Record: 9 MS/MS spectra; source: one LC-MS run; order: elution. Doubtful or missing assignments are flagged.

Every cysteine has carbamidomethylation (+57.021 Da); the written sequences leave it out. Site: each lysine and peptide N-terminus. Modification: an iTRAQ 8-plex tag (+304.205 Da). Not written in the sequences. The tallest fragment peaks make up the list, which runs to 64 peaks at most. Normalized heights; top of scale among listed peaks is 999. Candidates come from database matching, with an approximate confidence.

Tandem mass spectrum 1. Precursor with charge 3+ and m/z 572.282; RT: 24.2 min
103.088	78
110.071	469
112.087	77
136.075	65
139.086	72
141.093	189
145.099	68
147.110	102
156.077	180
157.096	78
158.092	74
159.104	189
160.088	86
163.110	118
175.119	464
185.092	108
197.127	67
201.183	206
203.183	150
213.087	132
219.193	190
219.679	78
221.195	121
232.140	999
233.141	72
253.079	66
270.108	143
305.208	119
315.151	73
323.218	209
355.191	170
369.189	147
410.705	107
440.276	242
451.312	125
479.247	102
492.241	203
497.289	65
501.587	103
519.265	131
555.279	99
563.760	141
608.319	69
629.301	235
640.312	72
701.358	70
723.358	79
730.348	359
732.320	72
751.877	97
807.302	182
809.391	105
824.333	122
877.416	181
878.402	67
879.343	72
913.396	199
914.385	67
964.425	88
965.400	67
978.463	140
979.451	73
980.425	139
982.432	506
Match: PDGYTFTHTSER
P(correct): 0.99
Bonds covered: 6 of 11
Labelled peaks: 175.119: y1, 492.241: y4, 629.301: y5, 315.151: y5(2+), 730.348: y6, 877.416: y7, 978.463: y8, 158.092: y1-NH3, 110.071: immonium H, 112.087: immonium R-NH3, 136.075: immonium Y

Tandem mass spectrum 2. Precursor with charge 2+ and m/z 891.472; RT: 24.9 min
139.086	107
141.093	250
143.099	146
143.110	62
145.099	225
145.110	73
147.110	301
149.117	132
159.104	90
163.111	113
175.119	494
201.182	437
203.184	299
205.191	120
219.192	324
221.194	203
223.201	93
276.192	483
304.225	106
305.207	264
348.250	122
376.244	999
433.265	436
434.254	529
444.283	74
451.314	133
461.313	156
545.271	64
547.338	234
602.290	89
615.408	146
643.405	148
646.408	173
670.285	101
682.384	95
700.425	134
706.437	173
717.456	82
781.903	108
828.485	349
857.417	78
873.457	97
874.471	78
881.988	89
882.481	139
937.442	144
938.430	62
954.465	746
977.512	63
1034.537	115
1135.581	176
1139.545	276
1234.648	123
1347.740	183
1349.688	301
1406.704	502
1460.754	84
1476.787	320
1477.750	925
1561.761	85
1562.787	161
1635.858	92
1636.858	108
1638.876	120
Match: AGPIGQPGPTGPSGER
P(correct): 0.99
Bonds covered: 9 of 15
Labelled peaks: 175.119: y1, 545.271: y5, 602.290: y6, 857.417: y9, 954.465: y10, 1139.545: y12, 1349.688: y14, 1406.704: y15, 376.244: b1, 433.265: b2, 643.405: b4, 700.425: b5, 828.485: b6, 937.442: y10-NH3, 1460.754: b14-H2O, 348.250: a1, 882.481: parent-H2O(2+)

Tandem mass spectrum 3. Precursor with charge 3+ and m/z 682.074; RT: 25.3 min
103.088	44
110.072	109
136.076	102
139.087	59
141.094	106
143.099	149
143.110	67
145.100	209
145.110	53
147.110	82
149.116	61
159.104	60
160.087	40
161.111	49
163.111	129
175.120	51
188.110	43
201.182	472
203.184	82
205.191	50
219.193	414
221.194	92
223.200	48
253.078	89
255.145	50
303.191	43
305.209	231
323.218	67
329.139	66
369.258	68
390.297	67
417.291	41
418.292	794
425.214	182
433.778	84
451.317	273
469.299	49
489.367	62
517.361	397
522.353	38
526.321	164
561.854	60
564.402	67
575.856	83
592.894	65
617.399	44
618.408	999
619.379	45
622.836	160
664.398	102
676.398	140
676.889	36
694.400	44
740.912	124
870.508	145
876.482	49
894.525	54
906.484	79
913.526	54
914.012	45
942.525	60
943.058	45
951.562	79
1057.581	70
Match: KEANVSNEIK
P(correct): 0.90
Bonds covered: 9 of 9
Labelled peaks: 451.317: y1, 564.402: y2, 894.525: y5, 369.258: b1(2+), 433.778: b2(2+), 469.299: b3(2+), 526.321: b4(2+), 575.856: b5(2+), 619.379: b6(2+), 676.398: b7(2+), 740.912: b8(2+)

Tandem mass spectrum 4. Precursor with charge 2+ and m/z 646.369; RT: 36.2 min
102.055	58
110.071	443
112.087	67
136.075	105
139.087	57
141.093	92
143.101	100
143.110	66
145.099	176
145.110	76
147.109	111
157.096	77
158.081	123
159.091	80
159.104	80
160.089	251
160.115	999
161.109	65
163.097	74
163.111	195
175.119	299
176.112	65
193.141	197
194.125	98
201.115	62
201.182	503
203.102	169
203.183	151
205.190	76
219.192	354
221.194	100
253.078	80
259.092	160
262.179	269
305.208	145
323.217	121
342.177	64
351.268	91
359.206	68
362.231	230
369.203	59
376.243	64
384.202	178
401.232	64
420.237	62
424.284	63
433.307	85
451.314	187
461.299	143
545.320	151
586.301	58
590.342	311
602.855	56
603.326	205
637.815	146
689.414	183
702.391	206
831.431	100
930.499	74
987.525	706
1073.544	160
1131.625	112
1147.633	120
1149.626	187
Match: GVEVPFRPS
P(correct): 0.99
Bonds covered: 6 of 8
Labelled peaks: 203.102: y2, 359.206: y3, 603.326: y5, 702.391: y6, 831.431: y7, 930.499: y8, 362.231: b1, 461.299: b2, 590.342: b3, 689.414: b4, 545.320: b7(2+), 342.177: y3-NH3, 586.301: y5-NH3, 433.307: a2, 102.055: immonium E, 112.087: immonium R-NH3

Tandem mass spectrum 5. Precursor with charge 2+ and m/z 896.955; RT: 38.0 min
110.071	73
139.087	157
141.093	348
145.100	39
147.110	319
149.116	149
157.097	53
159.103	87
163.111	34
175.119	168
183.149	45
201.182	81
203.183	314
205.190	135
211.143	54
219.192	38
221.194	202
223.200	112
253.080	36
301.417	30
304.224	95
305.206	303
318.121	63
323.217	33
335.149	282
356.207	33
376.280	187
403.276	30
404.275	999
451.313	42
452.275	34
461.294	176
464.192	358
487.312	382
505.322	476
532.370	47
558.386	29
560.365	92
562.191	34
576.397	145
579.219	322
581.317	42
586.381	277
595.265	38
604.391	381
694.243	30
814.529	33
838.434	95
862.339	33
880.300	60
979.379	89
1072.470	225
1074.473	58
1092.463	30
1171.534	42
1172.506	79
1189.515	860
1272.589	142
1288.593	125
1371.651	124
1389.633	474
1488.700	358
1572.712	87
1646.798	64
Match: VTVPIVWDDECR
P(correct): 0.75
Labelled peaks: 175.119: y1, 335.149: y2, 464.192: y3, 579.219: y4, 694.243: y5, 979.379: y7, 1092.463: y8, 1189.515: y9, 595.265: y9(2+), 1288.593: y10, 1389.633: y11, 404.275: b1, 505.322: b2, 604.391: b3, 814.529: b5, 318.121: y2-NH3, 562.191: y4-NH3, 1074.473: y8-H2O, 1171.534: y9-H2O, 1172.506: y9-NH3, 1371.651: y11-H2O, 487.312: b2-H2O, 586.381: b3-H2O, 376.280: a1, 576.397: a3, 183.149: internal-PI-CO, 211.143: internal-PI

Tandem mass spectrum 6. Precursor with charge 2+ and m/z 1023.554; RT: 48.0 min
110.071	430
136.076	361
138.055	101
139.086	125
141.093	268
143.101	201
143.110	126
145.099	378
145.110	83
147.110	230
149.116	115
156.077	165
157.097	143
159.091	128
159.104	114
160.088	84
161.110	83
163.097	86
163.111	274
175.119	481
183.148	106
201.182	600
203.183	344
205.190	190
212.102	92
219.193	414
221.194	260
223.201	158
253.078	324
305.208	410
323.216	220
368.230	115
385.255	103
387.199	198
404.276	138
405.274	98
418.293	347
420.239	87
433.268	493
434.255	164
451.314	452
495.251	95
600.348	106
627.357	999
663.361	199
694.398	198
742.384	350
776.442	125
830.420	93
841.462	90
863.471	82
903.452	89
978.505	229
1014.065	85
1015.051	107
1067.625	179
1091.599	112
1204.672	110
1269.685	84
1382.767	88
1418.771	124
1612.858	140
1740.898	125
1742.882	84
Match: QTELSDLLVN[Deamidated]NQPLR with an M+1 precursor
P(correct): 0.90
Bonds covered: 11 of 14
Labelled peaks: 175.119: y1, 385.255: y3, 627.357: y5, 742.384: y6, 841.462: y7, 1067.625: y9, 1269.685: y11, 1382.767: y12, 1612.858: y14, 433.268: b1, 663.361: b3, 776.442: b4, 863.471: b5, 978.505: b6, 1091.599: b7, 1204.672: b8, 1418.771: b10, 368.230: y3-NH3, 1740.898: b13-NH3, 405.274: a1, 1014.065: parent-H2O(2+)

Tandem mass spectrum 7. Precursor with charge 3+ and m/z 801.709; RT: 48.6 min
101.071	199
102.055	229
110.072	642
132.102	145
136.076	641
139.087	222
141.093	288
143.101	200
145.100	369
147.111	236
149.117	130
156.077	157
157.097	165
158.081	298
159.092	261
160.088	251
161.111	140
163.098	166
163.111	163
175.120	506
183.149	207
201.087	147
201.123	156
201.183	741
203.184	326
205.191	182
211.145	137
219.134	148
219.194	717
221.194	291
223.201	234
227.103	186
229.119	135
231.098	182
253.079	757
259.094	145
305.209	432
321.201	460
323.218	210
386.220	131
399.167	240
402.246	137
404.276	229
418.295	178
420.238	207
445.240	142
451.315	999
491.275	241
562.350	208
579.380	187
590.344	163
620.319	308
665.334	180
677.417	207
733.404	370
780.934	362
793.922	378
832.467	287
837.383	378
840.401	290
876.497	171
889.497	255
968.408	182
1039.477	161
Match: DAEIVGM[Oxidation]AQ[Deamidated]QAMGDSQFGAR
P(correct): 0.35
Could also be: DAEIVGM[Oxidation]AQQ[Deamidated]AMGDSQFGAR (prob. 0.35); DAEIVGM[Oxidation]AQQAMGDSQFGAR with an M+1 precursor (prob. 0.20)
A deamidated peptide is hard to tell from a heavier isotope of the unmodified one.
Labelled peaks under the best match: 175.120: y1, 665.334: y6, 837.383: y8, 968.408: y9, 1039.477: y10, 420.238: b1, 491.275: b2, 620.319: b3, 733.404: b4, 832.467: b5, 889.497: b6, 101.071: immonium Q, 102.055: immonium E, 305.209: tag ion

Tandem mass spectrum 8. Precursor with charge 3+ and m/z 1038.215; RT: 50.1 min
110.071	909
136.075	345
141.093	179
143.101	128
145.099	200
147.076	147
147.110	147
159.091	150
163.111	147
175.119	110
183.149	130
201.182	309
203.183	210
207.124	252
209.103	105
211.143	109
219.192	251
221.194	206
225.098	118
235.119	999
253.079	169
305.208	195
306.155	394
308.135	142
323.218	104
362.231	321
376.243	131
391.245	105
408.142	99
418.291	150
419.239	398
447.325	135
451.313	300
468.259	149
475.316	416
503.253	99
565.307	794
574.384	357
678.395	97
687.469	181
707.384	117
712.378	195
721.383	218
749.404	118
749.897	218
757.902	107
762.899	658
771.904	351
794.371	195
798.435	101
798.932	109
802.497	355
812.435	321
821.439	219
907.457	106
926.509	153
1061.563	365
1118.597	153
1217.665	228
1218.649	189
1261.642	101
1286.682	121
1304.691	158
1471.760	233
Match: no reliable match

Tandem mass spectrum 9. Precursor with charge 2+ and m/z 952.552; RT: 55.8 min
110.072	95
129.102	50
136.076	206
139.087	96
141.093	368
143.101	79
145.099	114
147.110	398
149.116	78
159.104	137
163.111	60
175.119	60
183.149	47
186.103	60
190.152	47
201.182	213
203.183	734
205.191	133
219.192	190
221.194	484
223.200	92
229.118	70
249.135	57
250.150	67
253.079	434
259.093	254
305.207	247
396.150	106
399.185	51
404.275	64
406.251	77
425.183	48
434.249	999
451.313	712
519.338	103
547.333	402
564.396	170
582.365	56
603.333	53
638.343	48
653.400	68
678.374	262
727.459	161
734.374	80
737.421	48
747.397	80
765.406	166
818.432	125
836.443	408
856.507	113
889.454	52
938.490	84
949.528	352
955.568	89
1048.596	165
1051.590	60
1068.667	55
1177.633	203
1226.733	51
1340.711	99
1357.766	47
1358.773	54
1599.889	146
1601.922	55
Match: EIMSAIVEYIK
P(correct): 0.99
Bonds covered: 10 of 10
Labelled peaks: 451.313: y1, 564.396: y2, 727.459: y3, 856.507: y4, 955.568: y5, 1068.667: y6, 1226.733: y8, 1357.766: y9, 434.249: b1, 547.333: b2, 678.374: b3, 765.406: b4, 836.443: b5, 949.528: b6, 1048.596: b7, 1177.633: b8, 1340.711: b9, 747.397: b4-H2O, 818.432: b5-H2O, 406.251: a1, 519.338: a2, 229.118: internal-VE, 136.076: immonium Y, 1358.773: y9 iso1

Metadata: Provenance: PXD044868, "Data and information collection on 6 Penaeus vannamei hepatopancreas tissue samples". Species sampled: Penaeus vannamei. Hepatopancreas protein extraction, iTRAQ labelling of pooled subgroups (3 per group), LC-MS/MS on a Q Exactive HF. Sample details: material: hepatopancreas; treatment: white spot syndrome virus infection; time: 12 h post infection. Digestion of the proteins employed trypsin. The instrument used was Q Exactive HF.